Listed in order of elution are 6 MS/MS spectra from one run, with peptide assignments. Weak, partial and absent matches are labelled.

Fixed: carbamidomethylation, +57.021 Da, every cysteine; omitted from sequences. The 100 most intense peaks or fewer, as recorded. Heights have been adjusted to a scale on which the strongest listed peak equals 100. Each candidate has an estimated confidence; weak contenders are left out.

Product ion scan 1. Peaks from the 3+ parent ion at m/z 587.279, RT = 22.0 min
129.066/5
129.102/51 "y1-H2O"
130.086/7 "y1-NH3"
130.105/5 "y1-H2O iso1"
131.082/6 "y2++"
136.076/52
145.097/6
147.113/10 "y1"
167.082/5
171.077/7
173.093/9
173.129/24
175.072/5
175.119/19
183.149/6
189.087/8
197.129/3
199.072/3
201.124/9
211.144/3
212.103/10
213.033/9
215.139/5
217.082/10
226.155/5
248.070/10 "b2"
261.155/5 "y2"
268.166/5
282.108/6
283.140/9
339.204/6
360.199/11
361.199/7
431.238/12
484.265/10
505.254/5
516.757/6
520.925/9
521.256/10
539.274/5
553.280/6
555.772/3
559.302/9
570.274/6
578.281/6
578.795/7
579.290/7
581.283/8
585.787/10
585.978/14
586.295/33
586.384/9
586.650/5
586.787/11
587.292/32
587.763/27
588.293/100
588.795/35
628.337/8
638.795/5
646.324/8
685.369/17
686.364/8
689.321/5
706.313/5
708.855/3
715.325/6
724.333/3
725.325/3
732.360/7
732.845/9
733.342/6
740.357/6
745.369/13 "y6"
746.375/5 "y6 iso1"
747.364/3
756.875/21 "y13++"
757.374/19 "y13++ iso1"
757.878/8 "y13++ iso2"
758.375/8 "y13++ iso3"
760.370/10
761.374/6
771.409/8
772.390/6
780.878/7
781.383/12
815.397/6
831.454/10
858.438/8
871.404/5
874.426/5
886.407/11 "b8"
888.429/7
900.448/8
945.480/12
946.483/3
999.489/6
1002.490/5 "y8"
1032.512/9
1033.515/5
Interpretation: SCPNAVEKEPCNLNK - fairly high
Calculated mass: 1758.8029 Da; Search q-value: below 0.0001; Protein's organism: Homo sapiens
Further peaks fit a co-eluting peptide: AGYSTDESSSSSLHATR, charge 3, m/z 585.93; its peaks: 129.07 is b2, 175.12 is y1, 484.27 is y4, 771.41 is y7, 858.44 is y8, 945.48 is y9, 1032.51 is y10

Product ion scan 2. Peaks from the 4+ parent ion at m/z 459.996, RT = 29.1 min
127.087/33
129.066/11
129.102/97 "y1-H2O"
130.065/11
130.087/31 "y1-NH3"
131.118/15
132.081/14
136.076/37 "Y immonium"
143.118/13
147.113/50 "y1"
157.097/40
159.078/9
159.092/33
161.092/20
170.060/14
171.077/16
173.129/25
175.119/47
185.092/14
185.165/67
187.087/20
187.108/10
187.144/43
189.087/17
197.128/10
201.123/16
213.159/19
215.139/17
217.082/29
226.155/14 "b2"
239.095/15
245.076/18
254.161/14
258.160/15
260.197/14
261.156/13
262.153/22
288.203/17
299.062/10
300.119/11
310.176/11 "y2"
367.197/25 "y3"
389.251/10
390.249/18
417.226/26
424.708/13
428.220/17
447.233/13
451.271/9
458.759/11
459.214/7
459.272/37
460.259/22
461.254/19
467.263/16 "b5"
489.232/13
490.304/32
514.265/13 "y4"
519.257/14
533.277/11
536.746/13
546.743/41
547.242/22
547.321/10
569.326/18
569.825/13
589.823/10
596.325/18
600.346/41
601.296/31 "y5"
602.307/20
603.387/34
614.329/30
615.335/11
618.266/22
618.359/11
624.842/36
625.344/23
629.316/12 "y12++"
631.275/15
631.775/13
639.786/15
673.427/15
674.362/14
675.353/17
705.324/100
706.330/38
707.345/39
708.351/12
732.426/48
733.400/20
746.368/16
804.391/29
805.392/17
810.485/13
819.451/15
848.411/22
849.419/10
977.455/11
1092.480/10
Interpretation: KPPSGIARPSTSGSFGYK - fairly high
Calculated mass: 1835.9530 Da; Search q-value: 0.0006

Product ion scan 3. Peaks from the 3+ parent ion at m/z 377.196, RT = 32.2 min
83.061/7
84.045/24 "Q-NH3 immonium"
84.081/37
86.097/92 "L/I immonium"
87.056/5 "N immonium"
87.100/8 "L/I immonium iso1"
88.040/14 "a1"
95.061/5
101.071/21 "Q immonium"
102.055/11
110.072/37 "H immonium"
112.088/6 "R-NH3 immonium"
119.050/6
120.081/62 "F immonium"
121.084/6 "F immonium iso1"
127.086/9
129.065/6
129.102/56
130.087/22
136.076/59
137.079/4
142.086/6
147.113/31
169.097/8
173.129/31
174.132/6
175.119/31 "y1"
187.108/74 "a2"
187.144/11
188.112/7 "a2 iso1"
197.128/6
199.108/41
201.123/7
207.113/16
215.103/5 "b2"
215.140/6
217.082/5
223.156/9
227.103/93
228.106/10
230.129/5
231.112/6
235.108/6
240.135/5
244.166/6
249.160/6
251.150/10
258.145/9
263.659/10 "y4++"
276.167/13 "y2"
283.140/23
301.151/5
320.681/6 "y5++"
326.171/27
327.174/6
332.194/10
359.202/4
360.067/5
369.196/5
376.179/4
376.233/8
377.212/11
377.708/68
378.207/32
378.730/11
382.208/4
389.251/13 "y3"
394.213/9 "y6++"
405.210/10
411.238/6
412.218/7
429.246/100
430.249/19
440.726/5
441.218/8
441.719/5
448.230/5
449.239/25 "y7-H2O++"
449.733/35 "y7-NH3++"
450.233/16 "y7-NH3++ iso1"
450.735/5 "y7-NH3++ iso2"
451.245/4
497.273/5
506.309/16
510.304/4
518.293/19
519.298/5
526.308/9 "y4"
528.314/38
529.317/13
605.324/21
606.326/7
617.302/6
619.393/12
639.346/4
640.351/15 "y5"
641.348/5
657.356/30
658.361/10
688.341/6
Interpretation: DVQFNHLTR - high
Calculated mass: 1128.5676 Da; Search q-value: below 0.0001

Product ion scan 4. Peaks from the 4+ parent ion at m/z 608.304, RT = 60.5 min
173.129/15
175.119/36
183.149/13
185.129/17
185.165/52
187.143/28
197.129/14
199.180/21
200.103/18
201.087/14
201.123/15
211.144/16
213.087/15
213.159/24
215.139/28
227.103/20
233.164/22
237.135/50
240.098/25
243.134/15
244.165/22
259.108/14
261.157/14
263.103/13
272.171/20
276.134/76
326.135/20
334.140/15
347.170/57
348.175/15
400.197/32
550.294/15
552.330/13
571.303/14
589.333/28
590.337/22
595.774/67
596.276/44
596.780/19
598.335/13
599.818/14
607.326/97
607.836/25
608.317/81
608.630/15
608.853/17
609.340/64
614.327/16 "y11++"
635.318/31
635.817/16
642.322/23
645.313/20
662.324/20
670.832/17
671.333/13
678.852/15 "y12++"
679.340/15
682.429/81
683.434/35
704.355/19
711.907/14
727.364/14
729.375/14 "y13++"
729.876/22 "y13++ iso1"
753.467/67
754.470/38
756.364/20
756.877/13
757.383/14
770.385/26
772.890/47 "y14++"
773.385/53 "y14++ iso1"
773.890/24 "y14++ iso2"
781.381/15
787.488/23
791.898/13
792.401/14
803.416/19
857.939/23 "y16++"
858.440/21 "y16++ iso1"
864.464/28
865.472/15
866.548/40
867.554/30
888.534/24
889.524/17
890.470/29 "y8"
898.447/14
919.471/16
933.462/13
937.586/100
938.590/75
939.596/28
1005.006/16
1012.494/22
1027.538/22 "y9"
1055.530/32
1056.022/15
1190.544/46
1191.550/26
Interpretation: MDPASTLGLSTESIHGYSISHVK - low or MDPASTLGLSTESIHGYSLSHVK - low
Further peaks fit a co-eluting peptide: FQAIAPLTVPR, charge 2, m/z 606.86; its peaks: 175.12 is y1, 272.17 is y2, 276.13 is b2, 347.17 is b3, 682.43 is y6, 753.47 is y7, 866.55 is y8, 937.59 is y9

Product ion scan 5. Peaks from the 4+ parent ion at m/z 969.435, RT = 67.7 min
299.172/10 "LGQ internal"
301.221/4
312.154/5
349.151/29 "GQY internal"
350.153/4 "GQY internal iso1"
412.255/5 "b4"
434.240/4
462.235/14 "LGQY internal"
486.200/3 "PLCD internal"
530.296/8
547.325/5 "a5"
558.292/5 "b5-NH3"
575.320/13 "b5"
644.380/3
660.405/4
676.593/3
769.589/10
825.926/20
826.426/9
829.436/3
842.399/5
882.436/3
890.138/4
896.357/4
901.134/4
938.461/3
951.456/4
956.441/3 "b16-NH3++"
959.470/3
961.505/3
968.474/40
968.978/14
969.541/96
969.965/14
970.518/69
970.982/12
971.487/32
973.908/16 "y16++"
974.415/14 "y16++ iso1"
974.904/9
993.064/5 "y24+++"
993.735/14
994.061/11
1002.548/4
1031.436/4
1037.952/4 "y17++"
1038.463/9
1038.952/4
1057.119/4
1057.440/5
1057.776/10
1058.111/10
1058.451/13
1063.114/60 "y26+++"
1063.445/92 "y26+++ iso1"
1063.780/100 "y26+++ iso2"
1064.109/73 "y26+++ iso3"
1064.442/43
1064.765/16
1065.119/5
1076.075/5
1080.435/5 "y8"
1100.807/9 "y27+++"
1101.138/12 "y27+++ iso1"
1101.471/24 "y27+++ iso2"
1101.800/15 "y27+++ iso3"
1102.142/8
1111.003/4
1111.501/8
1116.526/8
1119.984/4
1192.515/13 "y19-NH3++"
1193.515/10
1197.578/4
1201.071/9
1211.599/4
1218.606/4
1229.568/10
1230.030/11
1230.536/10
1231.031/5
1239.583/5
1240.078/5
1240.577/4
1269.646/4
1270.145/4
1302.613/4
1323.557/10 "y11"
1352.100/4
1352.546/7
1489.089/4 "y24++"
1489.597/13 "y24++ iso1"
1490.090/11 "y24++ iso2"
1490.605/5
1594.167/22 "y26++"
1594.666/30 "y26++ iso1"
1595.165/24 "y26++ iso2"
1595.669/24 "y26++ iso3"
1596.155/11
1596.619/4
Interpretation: LLGQYIPLCDEDGYYKPTQCHGSVGQCWCVDR - fairly high
Calculated mass: 3873.7008 Da; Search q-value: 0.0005

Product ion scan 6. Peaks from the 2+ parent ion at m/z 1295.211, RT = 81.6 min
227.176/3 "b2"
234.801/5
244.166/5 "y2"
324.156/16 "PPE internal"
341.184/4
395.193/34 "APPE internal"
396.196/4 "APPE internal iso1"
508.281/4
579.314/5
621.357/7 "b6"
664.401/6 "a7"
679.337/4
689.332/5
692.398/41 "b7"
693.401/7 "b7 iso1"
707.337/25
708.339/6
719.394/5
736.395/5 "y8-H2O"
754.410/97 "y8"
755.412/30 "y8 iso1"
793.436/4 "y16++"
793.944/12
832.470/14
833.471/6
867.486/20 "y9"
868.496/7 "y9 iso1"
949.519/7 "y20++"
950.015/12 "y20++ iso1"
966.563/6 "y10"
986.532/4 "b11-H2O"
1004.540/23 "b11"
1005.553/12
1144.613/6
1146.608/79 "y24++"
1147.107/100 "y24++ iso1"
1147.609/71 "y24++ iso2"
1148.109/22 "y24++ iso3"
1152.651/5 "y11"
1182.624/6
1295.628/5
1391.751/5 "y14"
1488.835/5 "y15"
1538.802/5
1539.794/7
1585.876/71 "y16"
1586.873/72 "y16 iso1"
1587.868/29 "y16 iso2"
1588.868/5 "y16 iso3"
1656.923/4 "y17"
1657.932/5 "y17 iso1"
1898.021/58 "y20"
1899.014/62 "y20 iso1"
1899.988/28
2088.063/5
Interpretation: LLAPPEAPGSAPPPAAWVIPGPTTGPK - high
Calculated mass: 2588.4003 Da; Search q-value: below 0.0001; Protein's organism: Homo sapiens

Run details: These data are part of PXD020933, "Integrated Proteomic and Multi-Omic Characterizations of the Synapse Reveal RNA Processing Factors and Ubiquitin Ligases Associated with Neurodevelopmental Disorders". Species listed for the study: Homo sapiens and Mus musculus. PSD fractionation (sucrose/Triton/deoxycholate) or antibody immunoprecipitation from cortex lysate; SDS-PAGE, gel slices trypsin-digested, peptides extracted, stage-tip desalting; nanoLC (EASY-nLC1200) on Q Exactive Plus Orbitrap. Sample details: strain: hiPSC-derived induced neurons; material: induced neurons; time: 3 weeks; extract: postsynaptic density fraction. Proteolytic enzyme: trypsin. Fragmentation was carried out by HCD.